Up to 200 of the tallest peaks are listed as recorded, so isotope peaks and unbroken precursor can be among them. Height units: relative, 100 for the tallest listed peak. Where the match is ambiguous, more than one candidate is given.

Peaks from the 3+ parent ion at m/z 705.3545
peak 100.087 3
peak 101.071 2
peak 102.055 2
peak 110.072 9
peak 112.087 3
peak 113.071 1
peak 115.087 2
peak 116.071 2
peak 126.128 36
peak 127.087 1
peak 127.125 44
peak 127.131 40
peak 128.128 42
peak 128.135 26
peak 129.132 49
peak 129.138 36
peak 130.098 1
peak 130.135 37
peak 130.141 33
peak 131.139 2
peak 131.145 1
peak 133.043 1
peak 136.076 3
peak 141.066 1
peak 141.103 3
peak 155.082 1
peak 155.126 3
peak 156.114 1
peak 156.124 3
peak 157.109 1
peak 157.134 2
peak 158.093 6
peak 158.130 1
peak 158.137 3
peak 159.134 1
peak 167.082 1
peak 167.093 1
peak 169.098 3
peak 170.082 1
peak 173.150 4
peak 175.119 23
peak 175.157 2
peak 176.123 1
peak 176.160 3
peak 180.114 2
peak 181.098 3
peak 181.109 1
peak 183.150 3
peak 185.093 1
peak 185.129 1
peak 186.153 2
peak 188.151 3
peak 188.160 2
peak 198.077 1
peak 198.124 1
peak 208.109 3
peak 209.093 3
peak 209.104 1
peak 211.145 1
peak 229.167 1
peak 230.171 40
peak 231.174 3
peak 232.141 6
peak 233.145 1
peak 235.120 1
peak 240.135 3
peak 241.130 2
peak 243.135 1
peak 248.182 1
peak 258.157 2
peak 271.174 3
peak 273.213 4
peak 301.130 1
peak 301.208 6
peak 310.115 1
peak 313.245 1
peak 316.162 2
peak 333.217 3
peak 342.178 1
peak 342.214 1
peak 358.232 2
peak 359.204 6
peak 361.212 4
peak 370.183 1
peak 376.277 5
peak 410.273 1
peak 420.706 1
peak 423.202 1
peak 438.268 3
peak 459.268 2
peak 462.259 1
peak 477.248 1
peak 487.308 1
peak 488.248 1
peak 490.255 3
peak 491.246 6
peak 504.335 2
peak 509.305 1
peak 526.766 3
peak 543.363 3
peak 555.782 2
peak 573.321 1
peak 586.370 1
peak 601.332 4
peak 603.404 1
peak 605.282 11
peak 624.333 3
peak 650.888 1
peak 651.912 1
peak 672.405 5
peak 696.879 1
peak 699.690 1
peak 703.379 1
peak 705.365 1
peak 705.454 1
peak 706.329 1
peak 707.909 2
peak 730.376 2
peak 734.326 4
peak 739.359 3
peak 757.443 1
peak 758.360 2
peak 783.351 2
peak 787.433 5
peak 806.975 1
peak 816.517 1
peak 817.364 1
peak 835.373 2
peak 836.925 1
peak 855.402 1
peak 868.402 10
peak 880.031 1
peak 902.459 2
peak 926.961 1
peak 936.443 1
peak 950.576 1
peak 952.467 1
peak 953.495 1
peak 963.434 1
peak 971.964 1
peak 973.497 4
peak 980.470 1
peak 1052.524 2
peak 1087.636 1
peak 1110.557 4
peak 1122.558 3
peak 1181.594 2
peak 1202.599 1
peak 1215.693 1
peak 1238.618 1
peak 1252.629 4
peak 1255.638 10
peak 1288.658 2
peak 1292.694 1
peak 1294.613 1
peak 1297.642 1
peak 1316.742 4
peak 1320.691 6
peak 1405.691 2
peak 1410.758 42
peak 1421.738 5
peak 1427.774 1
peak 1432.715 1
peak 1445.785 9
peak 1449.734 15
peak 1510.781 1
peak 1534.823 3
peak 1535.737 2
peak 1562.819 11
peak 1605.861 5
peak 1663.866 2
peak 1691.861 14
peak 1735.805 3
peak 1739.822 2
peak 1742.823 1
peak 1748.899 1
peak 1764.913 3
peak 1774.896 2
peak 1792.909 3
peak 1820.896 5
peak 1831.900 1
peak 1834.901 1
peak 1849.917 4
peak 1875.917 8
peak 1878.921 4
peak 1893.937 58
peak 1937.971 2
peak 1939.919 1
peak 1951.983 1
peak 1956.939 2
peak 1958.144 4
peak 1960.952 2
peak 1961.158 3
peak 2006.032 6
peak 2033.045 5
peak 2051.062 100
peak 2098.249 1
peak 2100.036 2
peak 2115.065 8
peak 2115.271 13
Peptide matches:
1. [TMT6plex]-MEDETQK[TMT6plex]ELETM[Oxidation]R | near certain, 99%
PTMs: a TMT 6/10/11-plex tag on the N-terminus, a TMT 6/10/11-plex tag on K7 and oxidation on M12 | Formula: C81[13C]8H150N20[15N]2O32S2 | Cleavages seen: 12 of 12 | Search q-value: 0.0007 | Taxon: Homo sapiens | Measured neutral mass: 2113.042 Da
Fragment assignments:
  129.132 reporter ion
  127.125 reporter ion
  128.128 reporter ion
  127.131 reporter ion
  230.171 cleaved tag
  130.135 reporter ion
  126.128 reporter ion
  129.138 reporter ion
  130.141 reporter ion
  128.135 reporter ion
  175.119 y1
  1449.734 b8
  1691.861 b10
  605.282 b3
  1562.819 b9
  1445.785 y10-CH4SO
  158.093 y1-NH3
  359.204 y3-CH4SO
  1320.691 b7
  1421.738 a8
  601.332 y5-CH4SO
  734.326 b4
  1316.742 y9-CH4SO
  361.212 b1
  112.087 imm. R-NH3
  1764.913 a11
  231.174 cleaved tag isotope
  1534.823 a9
  1792.909 b11
  333.217 a1
  490.255 b2
  835.373 b5
  102.055 imm. E
  1663.866 a10
  131.139 reporter ion
  730.376 y6-CH4SO
  1774.896 b11-H2O
  101.071 imm. Q
  258.157 y2-CH4SO
  963.434 b6
  1292.694 a7
  1087.636 y7-CH4SO
  131.145 reporter ion
  488.248 y4-CH4SO
  176.123 y1 isotope
  1215.693 y8-CH4SO
  1432.715 b8-NH3
  462.259 a2
  423.202 y3
  157.109 y1-H2O
  706.329 a4
  817.364 b5-H2O

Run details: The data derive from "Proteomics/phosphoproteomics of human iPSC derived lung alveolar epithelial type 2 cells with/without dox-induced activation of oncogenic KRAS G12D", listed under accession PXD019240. Sample organism: Homo sapiens. Experimental condition: strain: iPSC line with NKX2-1 GFP and SFTPC tdTomato reporters; material: iPSC-derived alveolar epithelial type 2 cells; genotype: doxycycline-inducible KRAS G12D in AAVS1; extract: whole proteome; tmt mix: doxycycline vs vehicle. The peptides result from digestion with trypsin. Run on Q Exactive HF-X. Processing: isotope clusters collapsed and converted to charge 1; other peaks left as measured.